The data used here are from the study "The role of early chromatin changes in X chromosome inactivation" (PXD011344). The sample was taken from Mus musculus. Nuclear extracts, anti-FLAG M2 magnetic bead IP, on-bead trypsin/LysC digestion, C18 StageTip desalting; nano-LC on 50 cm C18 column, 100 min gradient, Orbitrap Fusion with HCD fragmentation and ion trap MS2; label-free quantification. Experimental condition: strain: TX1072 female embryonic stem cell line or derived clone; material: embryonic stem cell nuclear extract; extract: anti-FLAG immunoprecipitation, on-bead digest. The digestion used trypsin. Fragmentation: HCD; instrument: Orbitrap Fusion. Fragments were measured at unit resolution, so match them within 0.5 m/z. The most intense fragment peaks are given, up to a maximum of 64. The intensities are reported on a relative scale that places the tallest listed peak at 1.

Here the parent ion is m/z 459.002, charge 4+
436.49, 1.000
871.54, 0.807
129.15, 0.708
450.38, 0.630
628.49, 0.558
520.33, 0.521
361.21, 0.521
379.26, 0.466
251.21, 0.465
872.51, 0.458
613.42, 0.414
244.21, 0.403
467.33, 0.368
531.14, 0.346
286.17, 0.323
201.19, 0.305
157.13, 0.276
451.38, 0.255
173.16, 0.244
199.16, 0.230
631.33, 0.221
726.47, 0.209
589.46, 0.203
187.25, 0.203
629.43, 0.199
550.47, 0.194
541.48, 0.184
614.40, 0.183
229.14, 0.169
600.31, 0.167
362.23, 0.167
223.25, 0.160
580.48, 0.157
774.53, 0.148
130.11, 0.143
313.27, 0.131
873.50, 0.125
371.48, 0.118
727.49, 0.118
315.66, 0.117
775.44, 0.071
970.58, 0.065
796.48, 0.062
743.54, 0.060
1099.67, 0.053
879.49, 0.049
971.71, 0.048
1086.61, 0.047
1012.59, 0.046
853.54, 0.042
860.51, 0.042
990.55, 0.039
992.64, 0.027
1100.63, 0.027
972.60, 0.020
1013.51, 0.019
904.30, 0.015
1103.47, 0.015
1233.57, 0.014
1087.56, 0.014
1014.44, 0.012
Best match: HLQAQGVEVPSKDSLPK
Reliability: confident
Could also be: none in contention
PTMs: none
Calculated monoisotopic mass: 1831.9792 Da
Protein's organism: Mus musculus
Observed mass: 1831.979 Da
Stretches of unproven order: H1-L2, S11-L15, P16-K17
Interpreted peaks: y1-H2O = 129.15, y2 = 244.21, b2 = 251.21, b3-H2O = 361.21, b3 = 379.26, y8^2+ = 436.49, b4 = 450.38, b4 isotope = 451.38, y10-H2O^2+ or y5-H2O = 541.48, y10^2+ = 550.47, y11^2+ = 600.31, y12^2+ = 628.49, y7 = 774.53, y7 isotope = 775.44, y8-H2O = 853.54, y8 = 871.54, y8 isotope = 872.51, y9 = 970.58, y9 isotope = 971.71, y10 = 1099.67, y10 isotope = 1100.63